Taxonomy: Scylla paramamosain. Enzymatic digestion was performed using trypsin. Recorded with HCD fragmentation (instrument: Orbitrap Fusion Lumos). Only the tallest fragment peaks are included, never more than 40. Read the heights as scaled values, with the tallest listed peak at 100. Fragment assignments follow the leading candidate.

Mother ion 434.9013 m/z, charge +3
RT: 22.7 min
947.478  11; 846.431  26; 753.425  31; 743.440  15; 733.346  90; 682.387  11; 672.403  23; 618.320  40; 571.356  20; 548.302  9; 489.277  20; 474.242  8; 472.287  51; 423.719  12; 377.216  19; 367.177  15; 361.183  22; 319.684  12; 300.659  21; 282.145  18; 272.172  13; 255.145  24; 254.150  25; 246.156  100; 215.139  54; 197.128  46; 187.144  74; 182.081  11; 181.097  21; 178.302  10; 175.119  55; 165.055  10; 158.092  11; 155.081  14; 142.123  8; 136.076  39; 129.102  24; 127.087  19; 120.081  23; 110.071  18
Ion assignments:
ion	m/z
y1 +R	175.119
y2 +A	246.156
y3 +D	361.183
y3^2	181.097
y4 +K	489.277
y5 +E	618.320
y6 +D	733.346
y6^2	367.177
y7 +L	846.431
y7^2	423.719
y8 +T	947.478
y8^2	474.242
y1-17	158.092
y5-18^2	300.659
a2	215.139
Call: ELLTLDEKDAR
ID confidence: 99%
Alternative assignments: none in contention
Mods: none
Explained intensity: 47%
Bond coverage: 8 of 10
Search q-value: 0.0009
Taxon: Scylla paramamosain
Observed mass: 1301.682 Da
Residues whose order the peaks leave open: E1-L3